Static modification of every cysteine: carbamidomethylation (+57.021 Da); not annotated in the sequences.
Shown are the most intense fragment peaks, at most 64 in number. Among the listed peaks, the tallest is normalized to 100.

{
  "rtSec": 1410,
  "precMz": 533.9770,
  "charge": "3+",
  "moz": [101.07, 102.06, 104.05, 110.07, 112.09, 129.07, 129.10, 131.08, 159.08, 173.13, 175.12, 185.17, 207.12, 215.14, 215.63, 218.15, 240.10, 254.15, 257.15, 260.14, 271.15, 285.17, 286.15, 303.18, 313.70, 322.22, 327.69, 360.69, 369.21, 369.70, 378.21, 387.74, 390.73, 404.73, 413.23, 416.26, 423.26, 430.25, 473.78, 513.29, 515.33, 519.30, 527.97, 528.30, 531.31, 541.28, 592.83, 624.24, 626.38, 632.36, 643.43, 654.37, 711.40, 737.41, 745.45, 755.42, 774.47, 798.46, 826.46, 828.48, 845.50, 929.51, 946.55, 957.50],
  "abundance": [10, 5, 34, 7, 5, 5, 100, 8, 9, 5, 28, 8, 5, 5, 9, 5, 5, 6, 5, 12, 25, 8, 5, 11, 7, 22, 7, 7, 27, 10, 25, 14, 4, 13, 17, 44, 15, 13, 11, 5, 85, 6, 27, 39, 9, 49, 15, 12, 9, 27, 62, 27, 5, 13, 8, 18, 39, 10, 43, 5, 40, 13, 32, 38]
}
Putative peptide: RQQQLTAMKVIQR
ID confidence: 50%
Close rivals: RQQQLTAMKVLQR (confidence 50%)
I/L variants: identical fragment masses.
Observed mass: 1598.909 Da
Matched peaks for the leading candidate:
m/z 515.33: y4+
m/z 643.43: y5+
m/z 541.28: b4+
m/z 416.26: y3+
m/z 826.46: b7+
m/z 845.50: y7+
m/z 528.30: p-NH3+++
m/z 774.47: y6+
m/z 957.50: b8+
m/z 104.05: immonium M
m/z 946.55: y8+
m/z 175.12: y1+
m/z 654.37: b5+
m/z 527.97: p-H2O+++
m/z 369.21: b6-H2O++
m/z 378.21: b6++
m/z 271.15: b4++
m/z 322.22: y5++
m/z 755.42: b6+
m/z 413.23: b3+
m/z 592.83: b10++
m/z 423.26: y7++
m/z 387.74: y6++
m/z 929.51: a8+
m/z 737.41: b6-H2O+
m/z 404.73: b7-H2O++
m/z 260.14: int. MK
m/z 303.18: y2+
m/z 473.78: y8++
m/z 101.07: immonium Q
m/z 369.70: b6-NH3++
m/z 798.46: a7+
m/z 285.17: b2+
m/z 327.69: b5++
m/z 112.09: immonium R-NH3
m/z 215.14: int. LT
m/z 286.15: y2-NH3+
m/z 207.12: b3++
m/z 513.29: a4+
m/z 828.48: y7-NH3+

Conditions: The material is from Homo sapiens. Sample details: strain: HUVEC; material: endothelial cell lysate immunoprecipitate; treatment: VEGF; time: 60 min; method: nanoLC-MS/MS Q Exactive, label-free DDA. Proteins were cut into peptides with trypsin. Note that fragmentation was by HCD.